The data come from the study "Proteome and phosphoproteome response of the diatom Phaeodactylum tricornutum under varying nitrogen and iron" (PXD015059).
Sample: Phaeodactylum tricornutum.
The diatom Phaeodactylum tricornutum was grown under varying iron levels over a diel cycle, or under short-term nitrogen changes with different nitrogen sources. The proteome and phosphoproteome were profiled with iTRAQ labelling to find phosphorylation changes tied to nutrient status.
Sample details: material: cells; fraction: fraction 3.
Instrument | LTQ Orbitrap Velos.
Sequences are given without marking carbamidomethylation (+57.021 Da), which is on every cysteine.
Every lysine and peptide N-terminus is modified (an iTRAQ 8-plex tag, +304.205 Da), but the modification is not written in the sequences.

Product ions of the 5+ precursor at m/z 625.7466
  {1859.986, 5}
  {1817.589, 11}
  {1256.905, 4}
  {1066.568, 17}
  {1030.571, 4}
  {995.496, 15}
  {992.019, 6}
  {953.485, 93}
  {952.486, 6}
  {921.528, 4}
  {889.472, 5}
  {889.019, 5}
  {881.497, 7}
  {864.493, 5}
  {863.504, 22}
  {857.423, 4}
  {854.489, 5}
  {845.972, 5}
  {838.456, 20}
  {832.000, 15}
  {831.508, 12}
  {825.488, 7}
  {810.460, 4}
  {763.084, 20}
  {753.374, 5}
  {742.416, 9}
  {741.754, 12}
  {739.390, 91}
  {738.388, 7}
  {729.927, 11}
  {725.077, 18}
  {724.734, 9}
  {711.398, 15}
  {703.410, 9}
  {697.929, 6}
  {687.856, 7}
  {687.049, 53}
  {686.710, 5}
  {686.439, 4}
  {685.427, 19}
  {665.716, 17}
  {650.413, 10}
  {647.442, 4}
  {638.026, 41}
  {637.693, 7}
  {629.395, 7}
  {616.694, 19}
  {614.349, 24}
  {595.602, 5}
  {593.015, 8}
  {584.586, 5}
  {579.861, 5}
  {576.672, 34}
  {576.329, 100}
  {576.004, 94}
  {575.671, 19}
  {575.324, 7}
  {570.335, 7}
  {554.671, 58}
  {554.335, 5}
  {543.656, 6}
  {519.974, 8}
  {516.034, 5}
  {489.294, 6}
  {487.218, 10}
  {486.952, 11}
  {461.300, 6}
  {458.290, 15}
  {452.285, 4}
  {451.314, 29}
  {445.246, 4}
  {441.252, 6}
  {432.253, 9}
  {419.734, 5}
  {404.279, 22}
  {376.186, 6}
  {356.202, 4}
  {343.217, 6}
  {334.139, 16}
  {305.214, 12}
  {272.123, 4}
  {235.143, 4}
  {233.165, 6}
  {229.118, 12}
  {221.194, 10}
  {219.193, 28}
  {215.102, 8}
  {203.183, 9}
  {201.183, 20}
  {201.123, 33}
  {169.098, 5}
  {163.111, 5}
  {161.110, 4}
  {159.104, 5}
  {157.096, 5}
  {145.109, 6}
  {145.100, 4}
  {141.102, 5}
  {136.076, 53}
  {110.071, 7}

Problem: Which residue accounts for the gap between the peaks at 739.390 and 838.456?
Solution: The peaks are 99.066 apart, matching valine (V) with residue mass 99.068.

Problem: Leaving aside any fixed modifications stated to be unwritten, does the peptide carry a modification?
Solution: Yes, it carries oxidation on M17.

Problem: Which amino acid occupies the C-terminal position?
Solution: Residue: lysine (K).

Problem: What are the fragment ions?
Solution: 451.314 -> y1 +K, 685.427 -> y3 +PH, 343.217 -> y3²⁺, 445.246 -> y5²⁺ +GM[+15.9949], 729.927 -> y7²⁺ +HK, 486.952 -> y7³⁺, 519.974 -> y8³⁺ +V, 543.656 -> y9³⁺ +A, 863.504 -> y10²⁺ +P, 576.004 -> y10³⁺, 614.349 -> y11³⁺ +D, 638.026 -> y12³⁺ +A, 687.049 -> y13³⁺ +F, 724.734 -> y14³⁺ +I, 763.084 -> y15³⁺ +D, 404.279 -> b1 +V, 461.300 -> b2 +G, 576.329 -> b3 +D, 739.390 -> b4 +Y, 838.456 -> b5 +V, 953.485 -> b6 +D, 1066.568 -> b7 +I, 825.488 -> y5-CH4SO, 697.929 -> y7-CH4SO²⁺, 831.508 -> y10-CH4SO²⁺, 711.398 -> a4, 810.460 -> a5, 141.102 -> internal PA-CO, 169.098 -> internal PA, 201.123 -> internal DI-CO, 215.102 -> internal VD, 229.118 -> internal DI, 334.139 -> internal FAD, 376.186 -> internal DIF, 110.071 -> imm H, 136.076 -> imm Y, 305.214 -> intact tag, 686.439 -> y3 M+1, 725.077 -> y14³⁺ M+1, 832.000 -> y10-CH4SO²⁺ M+1

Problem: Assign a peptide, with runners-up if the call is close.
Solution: {"VGDYVDIFADPAVHKGM[+15.9949]PHK": "very strong"}

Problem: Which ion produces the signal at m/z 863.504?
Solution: The identity of the m/z 863.504 peak is y10²⁺: the last 10 residues (PAVHKGMPHK), charge 2+.

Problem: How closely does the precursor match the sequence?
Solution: Expected m/z 625.7461; deviation +0.7 ppm.